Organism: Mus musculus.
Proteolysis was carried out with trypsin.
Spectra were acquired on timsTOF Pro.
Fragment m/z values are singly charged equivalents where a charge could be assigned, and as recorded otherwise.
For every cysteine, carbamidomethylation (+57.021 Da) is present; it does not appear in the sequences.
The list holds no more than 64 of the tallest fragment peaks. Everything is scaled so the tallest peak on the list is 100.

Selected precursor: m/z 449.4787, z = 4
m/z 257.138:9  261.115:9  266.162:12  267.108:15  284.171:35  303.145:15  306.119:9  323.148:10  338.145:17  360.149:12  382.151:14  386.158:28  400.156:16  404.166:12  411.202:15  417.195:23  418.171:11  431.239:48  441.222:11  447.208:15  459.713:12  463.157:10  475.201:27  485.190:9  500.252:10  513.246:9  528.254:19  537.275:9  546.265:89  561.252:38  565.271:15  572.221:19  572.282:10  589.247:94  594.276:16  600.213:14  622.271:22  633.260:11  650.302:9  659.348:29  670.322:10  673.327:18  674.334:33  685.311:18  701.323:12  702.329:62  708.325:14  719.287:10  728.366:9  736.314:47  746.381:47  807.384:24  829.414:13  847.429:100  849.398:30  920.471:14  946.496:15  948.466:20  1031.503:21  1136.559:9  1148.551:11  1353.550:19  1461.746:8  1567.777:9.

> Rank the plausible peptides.
LNAHEHFVTSLDFHK
Confidence: firm
Runners-up: none

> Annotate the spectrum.
y7 847.429
y4 546.265
b6 702.329
y3 431.239
y6 746.381
y2 284.171
a6 674.334
b7 849.398
y5 659.348
int. HEH-H2O 386.158
int. AHEH 475.201
int. TSLD 417.195
b9-H2O 1031.503
b8 948.466
y4-H2O 528.254
int. AHE 338.145
b5 565.271
int. HE 267.108
y8 946.496
a8 920.471
y7-H2O 829.414
y2-H2O 266.162
int. HEH 404.166
y6-H2O 728.366
int. EHFV 513.246
a5 537.275

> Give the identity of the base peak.
m/z 847.429 corresponds to y7, i.e. the last 7 residues (TSLDFHK), charge 1+.

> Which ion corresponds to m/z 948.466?
m/z 948.466: b8, the first 8 residues (LNAHEHFV), charge 1+.

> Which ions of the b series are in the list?
b5, b6, b7 and b8.